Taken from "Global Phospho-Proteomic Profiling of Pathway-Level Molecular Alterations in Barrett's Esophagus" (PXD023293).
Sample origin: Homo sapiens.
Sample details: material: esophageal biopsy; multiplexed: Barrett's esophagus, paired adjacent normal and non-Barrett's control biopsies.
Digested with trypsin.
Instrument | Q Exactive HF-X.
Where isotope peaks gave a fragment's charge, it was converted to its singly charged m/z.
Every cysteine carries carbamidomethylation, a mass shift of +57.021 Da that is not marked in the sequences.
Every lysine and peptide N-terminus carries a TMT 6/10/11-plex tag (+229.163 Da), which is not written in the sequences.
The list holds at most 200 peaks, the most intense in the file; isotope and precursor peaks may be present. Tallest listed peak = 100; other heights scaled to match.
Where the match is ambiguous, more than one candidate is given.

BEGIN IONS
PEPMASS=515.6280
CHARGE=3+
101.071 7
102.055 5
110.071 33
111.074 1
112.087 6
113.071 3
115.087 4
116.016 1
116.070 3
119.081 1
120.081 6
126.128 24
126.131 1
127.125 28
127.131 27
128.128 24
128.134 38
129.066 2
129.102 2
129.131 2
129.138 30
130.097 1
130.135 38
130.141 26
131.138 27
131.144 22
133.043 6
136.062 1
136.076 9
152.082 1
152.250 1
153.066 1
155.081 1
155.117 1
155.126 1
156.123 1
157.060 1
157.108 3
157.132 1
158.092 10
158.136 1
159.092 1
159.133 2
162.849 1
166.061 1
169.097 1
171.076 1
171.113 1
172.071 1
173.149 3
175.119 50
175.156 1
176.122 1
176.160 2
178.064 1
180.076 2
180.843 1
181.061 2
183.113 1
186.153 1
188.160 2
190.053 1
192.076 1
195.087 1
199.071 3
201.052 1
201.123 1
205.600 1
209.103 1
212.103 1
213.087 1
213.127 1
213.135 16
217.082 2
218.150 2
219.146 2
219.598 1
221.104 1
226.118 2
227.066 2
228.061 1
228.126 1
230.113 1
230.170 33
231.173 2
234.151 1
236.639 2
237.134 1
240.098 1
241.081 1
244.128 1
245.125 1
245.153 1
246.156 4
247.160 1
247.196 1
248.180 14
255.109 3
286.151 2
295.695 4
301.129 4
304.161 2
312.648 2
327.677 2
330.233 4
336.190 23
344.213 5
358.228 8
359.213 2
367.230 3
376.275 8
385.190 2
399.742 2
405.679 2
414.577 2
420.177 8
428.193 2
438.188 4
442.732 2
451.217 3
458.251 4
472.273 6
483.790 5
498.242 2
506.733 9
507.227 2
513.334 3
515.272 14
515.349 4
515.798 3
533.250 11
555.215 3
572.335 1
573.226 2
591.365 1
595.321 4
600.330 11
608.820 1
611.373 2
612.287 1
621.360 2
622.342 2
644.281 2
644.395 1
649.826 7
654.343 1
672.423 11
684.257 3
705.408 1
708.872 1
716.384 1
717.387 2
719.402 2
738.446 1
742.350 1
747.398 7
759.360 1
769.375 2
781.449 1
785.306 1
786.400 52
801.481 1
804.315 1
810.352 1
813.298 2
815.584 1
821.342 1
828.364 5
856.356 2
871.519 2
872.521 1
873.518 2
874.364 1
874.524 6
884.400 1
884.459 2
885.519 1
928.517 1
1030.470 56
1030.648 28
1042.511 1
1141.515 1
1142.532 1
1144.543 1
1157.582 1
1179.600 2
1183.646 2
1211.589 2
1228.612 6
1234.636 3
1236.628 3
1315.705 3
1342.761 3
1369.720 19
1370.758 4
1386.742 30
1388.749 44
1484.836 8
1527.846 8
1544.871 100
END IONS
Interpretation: NQQFHKER
Conf.: 99%
Precursor error: -0.2 ppm
Protein's organism: Homo sapiens
Peak labels:
101.071 immonium Q
102.055 immonium E
110.071 immonium H
111.074 immonium H M+1
112.087 immonium R-NH3
120.081 immonium F
126.128 tag reporter
126.131 tag reporter
127.125 tag reporter
127.131 tag reporter
128.128 tag reporter
128.134 tag reporter
129.131 tag reporter
129.138 tag reporter
130.135 tag reporter
130.141 tag reporter
131.138 tag reporter
131.144 tag reporter
157.108 y1-H2O
158.092 y1-NH3
175.119 y1
176.122 y1 M+1
230.170 whole tag
231.173 whole tag M+1
286.151 y2-H2O
304.161 y2
344.213 b1
399.742 y4++
442.732 b5++
472.273 b2
572.335 a3
600.330 b3
621.360 b6++
644.395 y3-NH3
719.402 a4
747.398 b4
781.449 y4-NH3
884.459 b5
928.517 y5-NH3
1183.646 y7-H2O
1342.761 a7
1370.758 b7
1544.871 prec